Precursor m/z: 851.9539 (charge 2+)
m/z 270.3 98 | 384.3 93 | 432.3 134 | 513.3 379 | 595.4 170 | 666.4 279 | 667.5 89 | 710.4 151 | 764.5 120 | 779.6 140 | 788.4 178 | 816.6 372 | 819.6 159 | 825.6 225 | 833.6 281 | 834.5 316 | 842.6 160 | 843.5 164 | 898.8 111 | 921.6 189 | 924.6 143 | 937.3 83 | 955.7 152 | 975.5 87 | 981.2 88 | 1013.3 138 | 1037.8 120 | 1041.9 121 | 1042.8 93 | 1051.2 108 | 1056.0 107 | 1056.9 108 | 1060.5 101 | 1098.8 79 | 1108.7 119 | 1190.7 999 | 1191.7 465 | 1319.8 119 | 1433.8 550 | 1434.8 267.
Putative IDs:
#1 [Carbamidomethyl]-IVNEPTAAAIAYGLDK: moderate, 70%
Measured neutral mass: 1701.893 Da
Fragment assignments: 1190.7 [y12], 1433.8 [y14], 1191.7 [y12 13C], 513.3 [b4], 833.6 [y8-NH3], 666.4 [y6], 1434.8 [y14 13C], 921.6 [y9], 595.4 [y5], 924.6 [b9], 779.6 [y7], 432.3 [y4], 1037.8 [b10], 764.5 [b7-H2O], 1319.8 [y13], 1108.7 [b11], 270.3 [b2], 384.3 [b3], 667.5 [y6 13C]

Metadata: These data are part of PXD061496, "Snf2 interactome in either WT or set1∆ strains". The sample analysed here came from Saccharomyces cerevisiae. The sample: material: Snf2-GFP affinity purification; extract: GFP nanobody pull-down, in-gel trypsin digest. The digestion used trypsin. Measured on Orbitrap Fusion. Fragment m/z values are accurate only to about 0.5.